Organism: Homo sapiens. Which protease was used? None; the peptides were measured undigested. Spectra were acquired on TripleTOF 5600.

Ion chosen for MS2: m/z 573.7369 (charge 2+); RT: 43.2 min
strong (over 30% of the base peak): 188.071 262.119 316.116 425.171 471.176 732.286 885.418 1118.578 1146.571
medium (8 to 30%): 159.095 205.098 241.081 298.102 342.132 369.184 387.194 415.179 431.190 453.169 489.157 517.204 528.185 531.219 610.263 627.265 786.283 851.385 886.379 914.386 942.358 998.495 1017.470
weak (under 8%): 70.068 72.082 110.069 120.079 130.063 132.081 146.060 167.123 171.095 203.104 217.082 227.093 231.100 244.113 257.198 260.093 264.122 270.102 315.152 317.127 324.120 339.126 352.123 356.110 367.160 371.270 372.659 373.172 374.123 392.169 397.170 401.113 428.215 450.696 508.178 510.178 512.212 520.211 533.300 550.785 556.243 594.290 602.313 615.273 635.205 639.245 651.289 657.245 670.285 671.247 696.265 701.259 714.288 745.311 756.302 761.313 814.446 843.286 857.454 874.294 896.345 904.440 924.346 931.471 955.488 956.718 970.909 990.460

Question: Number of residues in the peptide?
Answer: Number of residues: 10.

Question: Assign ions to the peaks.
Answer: y1 +W (205.10), y2 +G (262.12), y4 +EE (520.21), y6 +PD (732.29), b3 +EEG (316.12), b4 +V (415.18), b6 +PD (627.27), b7 +E (756.30), b9 +EG (942.36), b2-H2O (241.08), b3-H2O (298.10), b4-H2O (397.17), b9-H2O (924.35), a2 (231.10), internal-PDE-H2O (324.12), internal-PDE (342.13), internal-DEE-H2O (356.11), internal-DEE (374.12), internal-PDEE (471.18), imm P (70.07), imm V (72.08)

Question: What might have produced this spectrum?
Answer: EEGVPDEEGW
Reliability: very strong

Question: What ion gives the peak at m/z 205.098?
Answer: The ion y1 accounts for m/z 205.098: the last residue (W), charge 1+.